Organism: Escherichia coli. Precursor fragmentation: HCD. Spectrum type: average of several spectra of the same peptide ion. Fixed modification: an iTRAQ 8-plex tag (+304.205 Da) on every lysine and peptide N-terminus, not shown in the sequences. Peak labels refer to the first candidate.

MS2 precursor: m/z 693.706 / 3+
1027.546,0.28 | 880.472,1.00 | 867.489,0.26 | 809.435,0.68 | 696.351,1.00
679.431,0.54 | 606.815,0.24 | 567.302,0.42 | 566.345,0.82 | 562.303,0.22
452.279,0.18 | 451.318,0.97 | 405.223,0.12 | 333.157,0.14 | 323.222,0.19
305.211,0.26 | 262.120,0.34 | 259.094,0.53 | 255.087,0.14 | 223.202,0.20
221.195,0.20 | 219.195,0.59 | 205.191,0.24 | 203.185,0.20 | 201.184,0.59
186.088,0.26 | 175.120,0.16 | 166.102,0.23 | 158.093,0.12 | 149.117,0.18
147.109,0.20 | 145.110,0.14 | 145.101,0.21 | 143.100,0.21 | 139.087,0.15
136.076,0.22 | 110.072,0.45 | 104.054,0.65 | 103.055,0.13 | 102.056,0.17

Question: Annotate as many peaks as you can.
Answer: 451.32 (y1 +K), 566.35 (y2 +D), 679.43 (y3 +L), 867.49 (y5 +GM), 452.28 (b1 +F), 567.30 (b2 +D), 696.35 (b3 +E), 809.44 (b4 +I), 880.47 (b5 +A), 1027.55 (b6 +F), 158.09 (internal NA-28), 186.09 (internal NA), 262.12 (internal FN), 333.16 (internal AFN), 102.06 (imm(E)), 104.05 (imm(M)), 305.21 (tag ion)

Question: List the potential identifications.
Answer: FDEIAFNAGMLDK
Match confidence: 0.99

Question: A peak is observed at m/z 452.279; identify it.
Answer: Ion: b1. m/z: 452.279. Corresponds to the first residue (F), charge 1+.